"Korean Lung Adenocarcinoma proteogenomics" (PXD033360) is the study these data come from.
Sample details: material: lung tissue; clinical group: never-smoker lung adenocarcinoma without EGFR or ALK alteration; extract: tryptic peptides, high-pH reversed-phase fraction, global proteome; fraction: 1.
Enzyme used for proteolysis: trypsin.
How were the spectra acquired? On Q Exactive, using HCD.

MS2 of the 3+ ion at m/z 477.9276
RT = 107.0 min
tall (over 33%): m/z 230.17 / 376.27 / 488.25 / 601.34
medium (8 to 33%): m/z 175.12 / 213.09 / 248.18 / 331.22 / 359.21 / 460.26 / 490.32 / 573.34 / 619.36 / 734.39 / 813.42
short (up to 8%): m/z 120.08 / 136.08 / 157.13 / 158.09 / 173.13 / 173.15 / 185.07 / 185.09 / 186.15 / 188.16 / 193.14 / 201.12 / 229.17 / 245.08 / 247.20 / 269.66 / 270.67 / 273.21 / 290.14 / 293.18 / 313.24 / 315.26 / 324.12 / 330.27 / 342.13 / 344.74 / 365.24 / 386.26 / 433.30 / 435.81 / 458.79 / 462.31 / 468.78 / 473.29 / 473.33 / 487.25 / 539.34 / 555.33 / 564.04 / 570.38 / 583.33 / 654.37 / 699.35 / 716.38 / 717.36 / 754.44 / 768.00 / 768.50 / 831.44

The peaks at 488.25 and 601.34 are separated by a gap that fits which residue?
For a gap of 113.09, the match is leucine or isoleucine (L/I), with residue mass 113.08.

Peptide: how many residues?
The peptide has 8 residues.

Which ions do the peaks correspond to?
376.27 y1+ +K(tmt) | 490.32 y2+ +N | 619.36 y3+ +E | 734.39 y4+ +D | 831.44 y5+ +P | 359.21 b1+ +(tmt)-E | 488.25 b2+ +E | 601.34 b3+ +L | 813.42 b5+ +PD | 473.29 y2-NH3+ | 716.38 y4-H2O+ | 717.36 y4-NH3+ | 583.33 b3-H2O+ | 331.22 a1+ | 460.26 a2+ | 573.34 a3+ | 185.09 internal PD-CO | 213.09 internal PD | 245.08 internal DE | 324.12 internal PDE-H2O | 342.13 internal PDE | 230.17 cleaved tag

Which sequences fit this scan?
(tmt)-EELPDENK(tmt) (high)